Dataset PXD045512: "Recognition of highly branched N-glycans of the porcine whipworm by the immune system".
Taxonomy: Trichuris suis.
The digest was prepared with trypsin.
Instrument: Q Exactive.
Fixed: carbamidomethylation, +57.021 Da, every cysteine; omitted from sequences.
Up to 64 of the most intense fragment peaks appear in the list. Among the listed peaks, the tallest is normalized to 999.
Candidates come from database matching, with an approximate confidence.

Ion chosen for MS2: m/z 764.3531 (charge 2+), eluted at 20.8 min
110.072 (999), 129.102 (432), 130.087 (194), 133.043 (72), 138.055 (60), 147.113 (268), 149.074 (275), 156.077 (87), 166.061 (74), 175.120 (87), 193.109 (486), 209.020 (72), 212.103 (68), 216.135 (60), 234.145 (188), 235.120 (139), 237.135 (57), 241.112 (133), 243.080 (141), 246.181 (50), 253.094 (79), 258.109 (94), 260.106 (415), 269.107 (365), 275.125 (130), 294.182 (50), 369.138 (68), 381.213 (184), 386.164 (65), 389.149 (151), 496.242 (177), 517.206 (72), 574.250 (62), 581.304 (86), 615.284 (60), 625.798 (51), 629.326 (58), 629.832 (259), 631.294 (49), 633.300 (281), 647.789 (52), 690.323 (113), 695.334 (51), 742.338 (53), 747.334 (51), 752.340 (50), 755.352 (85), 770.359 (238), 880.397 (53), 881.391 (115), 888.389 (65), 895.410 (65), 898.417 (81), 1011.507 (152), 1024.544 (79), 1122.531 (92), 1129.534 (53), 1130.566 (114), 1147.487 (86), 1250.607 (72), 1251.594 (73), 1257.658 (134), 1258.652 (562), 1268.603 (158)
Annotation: 147.11 y1 +K; 234.15 y2 +S; 381.21 y3 +F; 496.24 y4 +D; 633.30 y5 +H; 770.36 y6 +H; 898.42 y7 +Q; 1011.51 y8 +L; 1268.60 y10 +EQ; 260.11 b2 +MQ; 389.15 b3 +E; 517.21 b4 +Q; 895.41 b7 +LQH; 1147.49 b9 +HD; 574.25 b9^2+; 647.79 b10^2+ +F; 129.10 y1-18; 130.09 y1-17; 216.14 y2-18; 615.28 y5-18; 881.39 y7-17; 1122.53 y9-17; 625.80 y10-18^2+; 690.32 y11-17^2+; 243.08 b2-17; 755.35 precursor-18^2+; 253.09 internal HD; 258.11 internal QE; 275.13 internal HH; 386.16 internal QEQ; 110.07 H immonium
Sequence: MQEQLQHHDFSK, 99%
Modified residues: none | Elemental formula: C65H98N20O21S | Theoretical neutral mass: 1526.6936 Da | Error: -1.3 ppm | Cleavages seen: 10 of 11 | Protein match: Dynamin family protein (M513_10389, A0A085LUW3) | Protein positions: 359-370 | Organism: Trichuris suis | Measured neutral mass: 1526.692 Da | Order taken from the database: M1-Q2